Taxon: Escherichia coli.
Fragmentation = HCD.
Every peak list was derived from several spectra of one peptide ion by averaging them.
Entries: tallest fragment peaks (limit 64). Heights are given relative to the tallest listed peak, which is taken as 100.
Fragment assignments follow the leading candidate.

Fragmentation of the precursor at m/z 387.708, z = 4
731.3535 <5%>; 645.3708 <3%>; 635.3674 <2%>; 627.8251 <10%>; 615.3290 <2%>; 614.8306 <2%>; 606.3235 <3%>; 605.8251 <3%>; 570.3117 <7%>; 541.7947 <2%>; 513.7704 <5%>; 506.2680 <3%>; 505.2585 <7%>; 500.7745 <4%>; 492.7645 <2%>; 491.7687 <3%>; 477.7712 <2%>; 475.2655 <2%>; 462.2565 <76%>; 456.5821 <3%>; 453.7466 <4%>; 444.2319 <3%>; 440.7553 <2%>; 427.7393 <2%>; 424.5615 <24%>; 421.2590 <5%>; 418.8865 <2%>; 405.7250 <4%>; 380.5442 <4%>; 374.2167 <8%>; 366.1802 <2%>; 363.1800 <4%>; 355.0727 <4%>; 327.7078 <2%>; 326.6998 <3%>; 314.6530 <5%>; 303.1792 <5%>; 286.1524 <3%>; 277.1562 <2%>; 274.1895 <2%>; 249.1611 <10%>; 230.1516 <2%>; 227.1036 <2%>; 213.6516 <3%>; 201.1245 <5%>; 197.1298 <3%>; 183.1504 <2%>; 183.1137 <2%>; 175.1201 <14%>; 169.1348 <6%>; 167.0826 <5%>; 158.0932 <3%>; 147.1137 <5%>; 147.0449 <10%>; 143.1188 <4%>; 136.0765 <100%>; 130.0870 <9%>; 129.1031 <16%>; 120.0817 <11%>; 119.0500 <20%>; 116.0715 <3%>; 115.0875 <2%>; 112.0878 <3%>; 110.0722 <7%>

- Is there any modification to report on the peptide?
  None to report.

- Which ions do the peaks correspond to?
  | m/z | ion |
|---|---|
| 175.1201 | y1 |
| 303.1792 | y2 |
| 374.2167 | y3 |
| 731.3535 | y6 |
| 366.1802 | y6 2+ |
| 444.2319 | y7 2+ |
| 424.5615 | y10 3+ |
| 462.2565 | y11 3+ |
| 277.1562 | b2 |
| 158.0932 | y1-NH3 |
| 286.1524 | y2-NH3 |
| 570.3117 | y9-NH3 2+ |
| 627.8251 | y10-NH3 2+ |
| 513.7704 | b8-NH3 2+ |
| 249.1611 | a2 |
| 227.1036 | internal-PE |
| 112.0878 | Imm-R-NH3 |
| 136.0765 | Imm-Y |

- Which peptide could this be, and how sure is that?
  YLDLRRPEMAQR (prob. 99%)